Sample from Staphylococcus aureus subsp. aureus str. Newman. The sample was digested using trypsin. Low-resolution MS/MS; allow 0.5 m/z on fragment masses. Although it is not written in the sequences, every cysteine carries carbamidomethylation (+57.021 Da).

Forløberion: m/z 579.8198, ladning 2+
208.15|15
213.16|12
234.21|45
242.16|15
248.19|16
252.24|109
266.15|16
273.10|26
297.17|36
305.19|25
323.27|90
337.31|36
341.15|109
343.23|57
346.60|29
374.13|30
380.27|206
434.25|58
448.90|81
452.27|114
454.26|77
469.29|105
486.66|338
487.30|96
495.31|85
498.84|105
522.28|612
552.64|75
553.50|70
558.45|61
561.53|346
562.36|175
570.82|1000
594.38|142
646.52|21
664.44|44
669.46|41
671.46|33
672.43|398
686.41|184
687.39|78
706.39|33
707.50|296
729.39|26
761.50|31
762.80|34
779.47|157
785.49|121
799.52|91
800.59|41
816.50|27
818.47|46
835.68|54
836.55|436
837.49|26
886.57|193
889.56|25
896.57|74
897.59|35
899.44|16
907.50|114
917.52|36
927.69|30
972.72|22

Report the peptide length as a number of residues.
11 residues in total.

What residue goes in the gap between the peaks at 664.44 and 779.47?
That is a gap of 115.03, so it matches aspartate (D) (residue mass 115.03).

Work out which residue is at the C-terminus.
Lysine, written K.

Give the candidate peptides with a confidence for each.
DAK(+8)ELVDGAPK(+8) 99%

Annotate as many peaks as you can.
570.82 prec-H2O++
522.28 y10++
836.55 y8
486.66 y9++
707.50 y7
380.27 y4
779.47 b7
594.38 y6
452.27 b4
907.50 b9
252.24 y2
323.27 y3 or b3
495.31 y5
434.25 b4-H2O
234.21 y2-H2O
664.44 b6
761.50 b7-H2O
837.49 y8 isotope
889.56 b9-H2O
972.72 y9
646.52 b6-H2O

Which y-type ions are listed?
y2, y4, y5, y6, y7, y8, y9 and y10.

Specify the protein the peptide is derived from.
Large ribosomal subunit protein bL12 (rplL, A6QEJ2), residues 84 to 94.

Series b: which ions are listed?
b4, b6, b7 and b9.